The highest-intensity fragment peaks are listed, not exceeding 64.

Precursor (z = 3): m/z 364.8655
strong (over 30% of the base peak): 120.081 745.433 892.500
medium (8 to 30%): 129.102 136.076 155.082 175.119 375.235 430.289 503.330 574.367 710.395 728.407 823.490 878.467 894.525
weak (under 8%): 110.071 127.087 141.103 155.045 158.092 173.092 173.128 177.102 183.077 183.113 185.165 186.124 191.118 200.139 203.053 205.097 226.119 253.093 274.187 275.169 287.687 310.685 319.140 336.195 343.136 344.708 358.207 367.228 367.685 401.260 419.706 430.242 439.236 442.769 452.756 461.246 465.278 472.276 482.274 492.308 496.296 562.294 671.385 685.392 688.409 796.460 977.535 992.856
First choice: EAFGNAKTVR, 0.99
Modifications: none
Share of listed intensity explained: 63%
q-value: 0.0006
Stretches of unproven order: none
Peak assignments:
- 120.081: F immonium
- 158.092: y1-NH3
- 173.092: a2
- 175.119: y1
- 177.102: FG-CO internal
- 183.077: b2-H2O
- 200.139: AK internal
- 205.097: FG internal
- 274.187: y2
- 287.687: y5++
- 319.140: FGN internal
- 336.195: y6-NH3++
- 344.708: y6++
- 358.207: y3-NH3
- 375.235: y3
- 482.274: y9++
- 503.330: y4
- 574.367: y5
- 671.385: y6-NH3
- 688.409: y6
- 728.407: y7-NH3
- 745.433: y7
- 892.500: y8

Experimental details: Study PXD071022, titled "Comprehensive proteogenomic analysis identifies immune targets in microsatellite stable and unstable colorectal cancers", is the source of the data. The origin of the sample is Homo sapiens. Sample conditions: material: primary tumor tissue (colon); clinical group: colorectal adenocarcinoma; extract: HLA class I peptides (W6/32 immunoprecipitation). Protease digestion: not performed. Which instrument? Orbitrap Ascend.